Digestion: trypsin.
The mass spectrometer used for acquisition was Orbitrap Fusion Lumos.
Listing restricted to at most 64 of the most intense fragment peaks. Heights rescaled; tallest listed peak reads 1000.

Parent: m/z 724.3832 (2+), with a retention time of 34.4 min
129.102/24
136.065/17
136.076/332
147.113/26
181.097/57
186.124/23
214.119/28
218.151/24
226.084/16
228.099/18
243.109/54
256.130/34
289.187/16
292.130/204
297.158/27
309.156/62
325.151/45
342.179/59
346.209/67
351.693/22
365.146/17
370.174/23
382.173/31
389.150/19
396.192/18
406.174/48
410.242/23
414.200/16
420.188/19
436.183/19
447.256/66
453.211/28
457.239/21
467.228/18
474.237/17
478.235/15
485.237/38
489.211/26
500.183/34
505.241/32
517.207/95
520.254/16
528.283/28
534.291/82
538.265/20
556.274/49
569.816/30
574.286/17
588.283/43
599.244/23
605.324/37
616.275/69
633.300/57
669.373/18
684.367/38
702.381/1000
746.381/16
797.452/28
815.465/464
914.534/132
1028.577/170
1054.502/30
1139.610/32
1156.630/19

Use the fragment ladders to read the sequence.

At charge 2+, a precursor m/z of 724.3832 gives a neutral mass of 1446.752 Da.

y-ion series, C-terminus onward, starting at 19.018 (water plus a proton):
y1 147.113: +128.095 = K
y2 218.151: +71.038 = A
y3 289.187: +71.036 = A
y4 346.209: +57.022 = G
y5 447.256: +101.047 = T
y6 534.291: +87.035 = S
y7 605.324: +71.033 = A
y8 702.381: +97.057 = P
y9 815.465: +113.084 = L/I
y10 914.534: +99.069 = V
y11 1028.577: +114.043 = N
y12 1156.630: +128.053 = Q
From the last y ion to the intact peptide (MH+): 291.13 = perhaps Q + Y (order unknown)

Reading the b ions from the N-terminus, with a proton (1.007) as the start:
b 292.130: +291.123 = perhaps Q + Y (order unknown)
b 420.188: +128.058 = Q
b 633.300: +213.112 = perhaps G + R, or N + V (order unknown)
b 746.381: +113.081 = L/I

Putting the steps together: [291.123 Da]QNVLPASTGAAK. This is not a full sequence. L = Leu or Ile.

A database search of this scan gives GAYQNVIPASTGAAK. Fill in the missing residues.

291.123: GAY, 291.122 by calculation
Peptide mass: 1446.747 Da (calculated).

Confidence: 99%
Peak annotations:
  129.102 y1-18
  136.076 imm. Y
  147.113 y1
  186.124 int. NV-28
  214.119 int. NV
  218.151 y2
  243.109 int. QN
  256.130 int. PAS
  289.187 y3
  292.130 b3
  342.179 int. QNV
  346.209 y4
  351.693 y8^2
  406.174 int. YQN
  414.200 int. PASTG
  420.188 b4
  447.256 y5
  485.237 int. PASTGA
  505.241 int. YQNV
  517.207 b5-17
  534.291 y6
  569.816 y12-18^2
  605.324 y7
  616.275 b6-17
  633.300 b6
  684.367 y8-18
  702.381 y8
  746.381 b7
  797.452 y9-18
  815.465 y9
  914.534 y10
  1028.577 y11
  1139.610 y12-17
  1156.630 y12